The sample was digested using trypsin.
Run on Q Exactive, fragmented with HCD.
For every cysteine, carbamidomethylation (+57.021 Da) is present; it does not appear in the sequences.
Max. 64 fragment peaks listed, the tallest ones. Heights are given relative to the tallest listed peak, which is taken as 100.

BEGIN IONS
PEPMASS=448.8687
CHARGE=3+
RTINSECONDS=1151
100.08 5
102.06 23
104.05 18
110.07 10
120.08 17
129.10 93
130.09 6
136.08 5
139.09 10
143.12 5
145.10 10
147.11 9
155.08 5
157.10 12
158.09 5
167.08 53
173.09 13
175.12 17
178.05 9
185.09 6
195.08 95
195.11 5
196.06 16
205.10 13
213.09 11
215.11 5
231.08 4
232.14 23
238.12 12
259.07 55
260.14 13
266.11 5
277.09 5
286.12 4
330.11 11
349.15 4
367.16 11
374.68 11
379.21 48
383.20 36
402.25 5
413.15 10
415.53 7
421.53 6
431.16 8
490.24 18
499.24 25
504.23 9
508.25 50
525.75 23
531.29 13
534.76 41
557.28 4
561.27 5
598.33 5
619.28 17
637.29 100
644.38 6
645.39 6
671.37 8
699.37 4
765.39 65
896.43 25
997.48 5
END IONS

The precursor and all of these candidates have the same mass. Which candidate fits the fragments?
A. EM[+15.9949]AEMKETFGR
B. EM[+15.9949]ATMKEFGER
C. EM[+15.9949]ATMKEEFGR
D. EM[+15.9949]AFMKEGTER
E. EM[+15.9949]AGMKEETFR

C (EM[+15.9949]ATMKEEFGR). A count of matched b and y ions gives 7 for A, 10 for B, 12 for C, 5 for D and 5 for E.

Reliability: 99%
Identified fragments:
ion	m/z
a1	102.06
imm(M)	104.05
imm(F)	120.08
internal AT-28	145.10
internal AT-18	155.08
y1-17	158.09
internal AT	173.09
y1	175.12
b2-64	213.09
y2-17	215.11
y2	232.14
b2-18	259.07
internal MK	260.14
b2	277.09
b3-18	330.11
y6-17^2+	374.68
y3	379.21
y6^2+	383.20
b4-18	431.16
y4-18	490.24
y8^2+	499.24
y4	508.25
y9-18^2+	525.75
y9^2+	534.76
y5-18	619.28
y5	637.29
y6	765.39
y7	896.43
y8	997.48